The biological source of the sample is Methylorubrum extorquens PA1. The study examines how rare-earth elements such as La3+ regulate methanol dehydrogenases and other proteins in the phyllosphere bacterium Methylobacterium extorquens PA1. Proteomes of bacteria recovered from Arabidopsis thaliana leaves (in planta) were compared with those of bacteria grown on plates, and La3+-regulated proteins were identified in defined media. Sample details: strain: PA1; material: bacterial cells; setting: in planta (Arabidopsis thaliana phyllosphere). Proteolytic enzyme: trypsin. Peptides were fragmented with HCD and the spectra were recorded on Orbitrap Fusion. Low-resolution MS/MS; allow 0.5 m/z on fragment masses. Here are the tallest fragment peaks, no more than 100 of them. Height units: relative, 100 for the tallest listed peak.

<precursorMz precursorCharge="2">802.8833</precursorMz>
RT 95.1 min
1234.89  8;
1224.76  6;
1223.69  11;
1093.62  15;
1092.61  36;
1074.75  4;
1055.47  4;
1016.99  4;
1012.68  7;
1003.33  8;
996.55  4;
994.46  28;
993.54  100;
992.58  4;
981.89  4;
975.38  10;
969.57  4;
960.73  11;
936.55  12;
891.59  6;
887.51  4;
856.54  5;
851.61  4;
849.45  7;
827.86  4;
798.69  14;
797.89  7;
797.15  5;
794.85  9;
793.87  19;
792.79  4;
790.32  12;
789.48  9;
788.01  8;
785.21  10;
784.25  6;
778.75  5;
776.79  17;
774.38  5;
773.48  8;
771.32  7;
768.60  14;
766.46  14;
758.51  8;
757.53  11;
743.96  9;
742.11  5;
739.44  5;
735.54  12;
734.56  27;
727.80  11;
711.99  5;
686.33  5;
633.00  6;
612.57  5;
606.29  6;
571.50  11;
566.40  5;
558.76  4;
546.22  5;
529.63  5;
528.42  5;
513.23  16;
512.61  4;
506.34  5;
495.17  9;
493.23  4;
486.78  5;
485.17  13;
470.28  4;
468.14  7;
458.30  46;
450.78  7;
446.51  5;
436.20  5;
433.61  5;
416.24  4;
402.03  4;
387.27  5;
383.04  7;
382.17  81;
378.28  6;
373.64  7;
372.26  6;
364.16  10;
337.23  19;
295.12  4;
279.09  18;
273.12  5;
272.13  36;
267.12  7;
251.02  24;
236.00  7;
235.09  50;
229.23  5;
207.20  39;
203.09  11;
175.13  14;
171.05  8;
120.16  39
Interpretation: SFFMVGSDYIWPR - 99%
Monoisotopic mass: 1603.7493 Da; Error: +1.7 ppm; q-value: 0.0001; Measured neutral mass: 1603.752 Da; Order not fixed by the main ion series: S1-F2
Interpreted peaks:
y8: 993.54
b3: 382.17
b2: 235.09
y3: 458.30
imm F: 120.16
a2: 207.20
y2: 272.13
y9: 1092.61
y8 13C: 994.46
y5: 734.56
prec-H2O(2+): 793.87
b4: 513.23
y9 13C: 1093.62
y1: 175.13
a4: 485.17
y7: 936.55
y5 13C: 735.54
y4: 571.50
y10: 1223.69
b3-H2O: 364.16
b4-H2O: 495.17
y6: 849.45
b3 13C: 383.04
y10 13C: 1224.76